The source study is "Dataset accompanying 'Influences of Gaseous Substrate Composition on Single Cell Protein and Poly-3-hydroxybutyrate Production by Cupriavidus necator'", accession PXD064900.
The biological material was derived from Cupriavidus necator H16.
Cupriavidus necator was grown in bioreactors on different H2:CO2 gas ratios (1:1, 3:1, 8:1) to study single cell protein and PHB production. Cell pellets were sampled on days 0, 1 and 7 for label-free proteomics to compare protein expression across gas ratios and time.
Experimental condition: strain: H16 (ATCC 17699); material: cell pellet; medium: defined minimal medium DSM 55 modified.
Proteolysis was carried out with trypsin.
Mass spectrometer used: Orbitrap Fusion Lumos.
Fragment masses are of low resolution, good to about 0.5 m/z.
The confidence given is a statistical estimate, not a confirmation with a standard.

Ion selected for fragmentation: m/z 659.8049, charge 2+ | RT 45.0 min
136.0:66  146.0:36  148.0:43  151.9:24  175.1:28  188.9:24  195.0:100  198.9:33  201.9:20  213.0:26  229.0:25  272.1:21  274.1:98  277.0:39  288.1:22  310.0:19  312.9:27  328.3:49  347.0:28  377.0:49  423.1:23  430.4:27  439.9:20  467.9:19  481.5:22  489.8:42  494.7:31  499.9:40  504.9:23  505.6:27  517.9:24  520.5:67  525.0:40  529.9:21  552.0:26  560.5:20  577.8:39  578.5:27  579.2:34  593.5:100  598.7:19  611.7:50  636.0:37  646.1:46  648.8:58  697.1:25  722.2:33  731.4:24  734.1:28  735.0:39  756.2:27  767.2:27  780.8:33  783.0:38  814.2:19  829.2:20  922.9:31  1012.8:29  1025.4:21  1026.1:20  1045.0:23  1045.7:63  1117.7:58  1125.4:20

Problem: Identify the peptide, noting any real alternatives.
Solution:
- HGVEESYQDVR [98%]

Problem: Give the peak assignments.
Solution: imm(Y) (136.0) | y(1) (175.1) | b(2) (195.0) | y(2) (274.1) | b(4) (423.1) | b(5) (552.0) | y(6) (767.2) | y(8) (1025.4)

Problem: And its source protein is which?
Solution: Sensor protein (narX2, Q0JYQ9), residues 498 to 508 (other genes whose proteins hold it: 1).

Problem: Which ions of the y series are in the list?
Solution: y1, y2, y6 and y8.

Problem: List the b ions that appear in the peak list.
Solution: b2, b4 and b5.